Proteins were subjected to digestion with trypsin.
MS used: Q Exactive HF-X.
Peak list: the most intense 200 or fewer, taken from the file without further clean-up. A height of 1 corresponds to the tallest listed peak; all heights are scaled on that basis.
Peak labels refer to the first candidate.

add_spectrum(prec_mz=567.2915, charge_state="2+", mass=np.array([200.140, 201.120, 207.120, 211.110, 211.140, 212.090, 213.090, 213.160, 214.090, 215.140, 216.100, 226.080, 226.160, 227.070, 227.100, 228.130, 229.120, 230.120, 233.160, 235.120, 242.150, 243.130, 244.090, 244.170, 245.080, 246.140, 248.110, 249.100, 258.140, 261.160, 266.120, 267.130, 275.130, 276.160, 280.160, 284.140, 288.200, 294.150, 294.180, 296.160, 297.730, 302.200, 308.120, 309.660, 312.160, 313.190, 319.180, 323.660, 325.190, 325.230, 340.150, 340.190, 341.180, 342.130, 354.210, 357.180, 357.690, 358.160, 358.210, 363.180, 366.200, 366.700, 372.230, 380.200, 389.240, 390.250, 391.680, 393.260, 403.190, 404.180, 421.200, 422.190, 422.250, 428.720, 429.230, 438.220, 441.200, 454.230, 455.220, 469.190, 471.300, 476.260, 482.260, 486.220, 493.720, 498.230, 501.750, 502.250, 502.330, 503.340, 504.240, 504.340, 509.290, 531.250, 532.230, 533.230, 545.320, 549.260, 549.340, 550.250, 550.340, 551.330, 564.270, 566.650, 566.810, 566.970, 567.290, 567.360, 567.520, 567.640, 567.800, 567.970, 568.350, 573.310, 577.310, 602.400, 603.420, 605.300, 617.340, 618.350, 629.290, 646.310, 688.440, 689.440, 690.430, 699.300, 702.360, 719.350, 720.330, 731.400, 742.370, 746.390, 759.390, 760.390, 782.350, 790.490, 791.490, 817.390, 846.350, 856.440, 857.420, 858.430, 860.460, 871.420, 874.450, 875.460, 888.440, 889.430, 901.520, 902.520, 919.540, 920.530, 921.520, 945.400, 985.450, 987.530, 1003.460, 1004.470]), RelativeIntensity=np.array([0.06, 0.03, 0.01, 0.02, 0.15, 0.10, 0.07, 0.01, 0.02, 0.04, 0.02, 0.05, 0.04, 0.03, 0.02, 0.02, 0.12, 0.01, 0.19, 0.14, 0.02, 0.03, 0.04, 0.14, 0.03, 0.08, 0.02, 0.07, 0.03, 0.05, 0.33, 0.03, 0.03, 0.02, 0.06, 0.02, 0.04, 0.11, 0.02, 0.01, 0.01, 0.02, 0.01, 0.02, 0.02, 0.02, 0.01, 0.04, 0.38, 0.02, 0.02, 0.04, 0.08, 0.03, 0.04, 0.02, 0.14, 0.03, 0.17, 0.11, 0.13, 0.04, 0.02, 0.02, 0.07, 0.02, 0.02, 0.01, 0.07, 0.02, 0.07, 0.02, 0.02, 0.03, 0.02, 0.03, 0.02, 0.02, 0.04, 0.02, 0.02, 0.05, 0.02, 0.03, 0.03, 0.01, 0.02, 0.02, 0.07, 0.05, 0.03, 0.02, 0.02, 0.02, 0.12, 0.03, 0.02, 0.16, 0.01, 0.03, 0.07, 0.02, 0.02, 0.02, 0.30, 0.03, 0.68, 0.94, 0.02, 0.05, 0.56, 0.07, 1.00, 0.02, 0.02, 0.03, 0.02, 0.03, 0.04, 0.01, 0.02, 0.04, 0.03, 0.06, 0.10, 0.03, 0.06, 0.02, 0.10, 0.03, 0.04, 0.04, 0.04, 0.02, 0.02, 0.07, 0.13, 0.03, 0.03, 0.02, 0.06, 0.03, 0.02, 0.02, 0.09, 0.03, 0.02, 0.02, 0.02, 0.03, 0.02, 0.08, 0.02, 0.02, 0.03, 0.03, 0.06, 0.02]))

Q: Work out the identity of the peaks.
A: y2 +NL at 246.140, b2 +WP at 284.140, b3 +H at 421.200, b4 +Q at 549.260, b4^2 at 275.130, b5 +P at 646.310, b5^2 at 323.660, b6 +I at 759.390, b6^2 at 380.200, b7 +E at 888.440, b8^2 +N at 501.750, y2-17 at 229.120, y3-18 at 357.180, y3-17 at 358.160, b3-18 at 403.190, b4-18 at 531.250, b4-17 at 532.230, b5-17 at 629.290, b6-17 at 742.370, b7-17 at 871.420, b8-17 at 985.450, a6 at 731.400, p^2 at 567.290, b8^2 iso1 at 502.250, b4-17 iso1 at 533.230, b6 iso1 at 760.390

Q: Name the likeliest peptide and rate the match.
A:
1) WPHQPIENL, 98%

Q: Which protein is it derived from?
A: ATP synthase peripheral stalk subunit d, mitochondrial (Atp5pd, P31399), residues 153 to 161.

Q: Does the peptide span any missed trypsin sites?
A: Zero.